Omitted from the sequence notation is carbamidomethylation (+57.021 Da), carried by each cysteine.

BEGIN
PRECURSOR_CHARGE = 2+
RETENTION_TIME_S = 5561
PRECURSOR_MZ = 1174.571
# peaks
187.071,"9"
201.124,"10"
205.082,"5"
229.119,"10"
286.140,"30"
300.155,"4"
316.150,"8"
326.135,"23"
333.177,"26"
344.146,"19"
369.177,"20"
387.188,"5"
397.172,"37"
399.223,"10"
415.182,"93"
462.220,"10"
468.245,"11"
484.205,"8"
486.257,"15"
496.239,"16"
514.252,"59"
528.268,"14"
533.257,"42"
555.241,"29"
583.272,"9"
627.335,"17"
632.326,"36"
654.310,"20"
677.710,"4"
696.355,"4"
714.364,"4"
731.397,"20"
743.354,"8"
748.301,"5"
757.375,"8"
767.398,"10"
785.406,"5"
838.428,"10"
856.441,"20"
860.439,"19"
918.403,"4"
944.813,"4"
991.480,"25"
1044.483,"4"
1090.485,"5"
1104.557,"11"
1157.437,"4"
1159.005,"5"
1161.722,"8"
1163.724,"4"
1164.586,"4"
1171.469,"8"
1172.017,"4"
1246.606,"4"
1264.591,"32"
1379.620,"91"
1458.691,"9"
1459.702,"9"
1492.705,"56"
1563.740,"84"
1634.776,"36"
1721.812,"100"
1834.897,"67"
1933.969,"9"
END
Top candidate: EVDAVISAAIDCIMEVVAEGEK
How sure: high, 99%
Mods: only the fixed ones
Calculated mass: 2347.1287 Da
Backbone bonds with an ion: 18 of 21
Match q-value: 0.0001
Protein match: DNA-binding protein HU (hup, P73418)
Residues: 26-47
Observed mass: 2347.127 Da
Stretches of unproven order: E1-V2, G20-K22
Ion assignments: internal-DA at 187.071; a2+ at 201.124; b2+ at 229.119; internal-VDA at 286.140; internal-AID at 300.155; a3+ at 316.150; b3-H2O+ at 326.135; y3+ at 333.177; b3+ at 344.146; a4+ at 387.188; b4-H2O+ at 397.172; internal-DAVI at 399.223; b4+ at 415.182; y4+ at 462.220; a5+ at 486.257; b5-H2O+ at 496.239; b5+ at 514.252; y5+ at 533.257; b6+ at 627.335; y6+ at 632.326; b7-H2O+ at 696.355; b7+ at 714.364; y7+ at 731.397; b8-H2O+ at 767.398; b8+ at 785.406; b9-H2O+ at 838.428; b9+ at 856.441; y8+ at 860.439; y9+ at 991.480; y10+ at 1104.557; y11+ at 1264.591; y12+ at 1379.620; y13+ at 1492.705; y14+ at 1563.740; y15+ at 1634.776; y16+ at 1721.812; y17+ at 1834.897; y18+ at 1933.969

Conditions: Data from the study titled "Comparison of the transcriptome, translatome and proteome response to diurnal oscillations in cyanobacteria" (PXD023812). The origin of the sample is Synechocystis sp. PCC 6803 substr. GT-I. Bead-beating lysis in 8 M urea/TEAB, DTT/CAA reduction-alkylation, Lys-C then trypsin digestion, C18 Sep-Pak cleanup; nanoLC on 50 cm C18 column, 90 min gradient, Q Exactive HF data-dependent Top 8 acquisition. Sample conditions: strain: PCC 6803 substrain GT-I; material: cells; medium: BG-11; setting: turbidostat photobioreactor, artificial day-night light regime, 7% CO2. Protease for the digest: trypsin. The instrument in this experiment was Q Exactive HF; ions were fragmented by HCD.